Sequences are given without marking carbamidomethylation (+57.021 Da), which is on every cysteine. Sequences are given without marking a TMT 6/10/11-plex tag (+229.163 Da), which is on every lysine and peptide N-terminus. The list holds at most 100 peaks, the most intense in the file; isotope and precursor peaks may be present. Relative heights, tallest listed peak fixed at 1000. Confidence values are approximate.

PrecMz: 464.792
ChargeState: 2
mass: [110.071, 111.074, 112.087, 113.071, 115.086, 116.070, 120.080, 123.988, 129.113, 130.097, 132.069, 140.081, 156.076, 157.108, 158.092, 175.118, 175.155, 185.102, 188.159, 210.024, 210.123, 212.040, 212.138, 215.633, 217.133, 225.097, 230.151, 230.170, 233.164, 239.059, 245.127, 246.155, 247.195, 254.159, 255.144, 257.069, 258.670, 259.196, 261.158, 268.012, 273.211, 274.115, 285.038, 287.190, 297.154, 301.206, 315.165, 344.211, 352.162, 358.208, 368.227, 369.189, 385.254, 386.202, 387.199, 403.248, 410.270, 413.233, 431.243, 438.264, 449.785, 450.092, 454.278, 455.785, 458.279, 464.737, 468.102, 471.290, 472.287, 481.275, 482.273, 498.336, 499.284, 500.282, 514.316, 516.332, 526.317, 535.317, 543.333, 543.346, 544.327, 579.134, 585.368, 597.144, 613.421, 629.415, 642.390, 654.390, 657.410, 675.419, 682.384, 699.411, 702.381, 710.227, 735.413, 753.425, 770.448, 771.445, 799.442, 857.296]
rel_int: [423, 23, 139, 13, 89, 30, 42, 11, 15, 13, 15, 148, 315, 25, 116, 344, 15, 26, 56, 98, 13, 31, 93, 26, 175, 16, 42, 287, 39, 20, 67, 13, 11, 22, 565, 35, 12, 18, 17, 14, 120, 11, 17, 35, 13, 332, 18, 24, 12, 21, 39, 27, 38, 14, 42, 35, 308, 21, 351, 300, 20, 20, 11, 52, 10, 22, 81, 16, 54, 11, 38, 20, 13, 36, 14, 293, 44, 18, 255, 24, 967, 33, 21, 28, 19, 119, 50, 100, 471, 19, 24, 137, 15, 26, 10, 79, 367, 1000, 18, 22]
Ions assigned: y1 +R = 175.118; y3 +IP = 385.254; y4 +I = 498.336; y5 +S = 585.368; y6 +G = 642.390; b1 +G = 287.190; b2 +G = 344.211; b3 +S = 431.243; b4 +I = 544.327; b5 +I = 657.410; y1-H2O = 157.108; y1-NH3 = 158.092; y2-H2O = 254.159; y2-NH3 = 255.144; y3-NH3 = 368.227; b3-H2O = 413.233; b4-H2O = 526.317; a1 = 259.196; a3 = 403.248; a4 = 516.332; a5 = 629.415; parent-H2O(2+) = 455.785; immonium R-NH3 = 112.087; immonium R = 129.113; intact tag = 230.170
Match: GGSIIPR, almost certain, 98%
Molecular formula: C38[13C]4H74N11[15N]O11
Calculated monoisotopic mass: 927.5705 Da
Explained intensity: 42%
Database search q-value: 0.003
Source protein: Glucosidase II subunit alpha (NEMVEDRAFT_v1g238696, A7RJ81)
Residues: 747-753
Protein's organism: Nematostella vectensis
Measured neutral mass: 927.569 Da

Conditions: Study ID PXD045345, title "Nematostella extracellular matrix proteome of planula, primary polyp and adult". Material from Nematostella vectensis was analysed. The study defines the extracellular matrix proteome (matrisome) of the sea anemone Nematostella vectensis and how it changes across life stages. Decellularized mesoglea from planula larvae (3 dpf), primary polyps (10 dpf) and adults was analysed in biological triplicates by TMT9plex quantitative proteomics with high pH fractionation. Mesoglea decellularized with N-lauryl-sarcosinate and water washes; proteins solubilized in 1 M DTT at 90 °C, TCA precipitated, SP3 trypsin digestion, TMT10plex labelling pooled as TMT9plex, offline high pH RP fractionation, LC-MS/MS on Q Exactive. Sample details: material: decellularized mesoglea (extracellular matrix). The digestion used trypsin. The spectra were recorded on Q Exactive.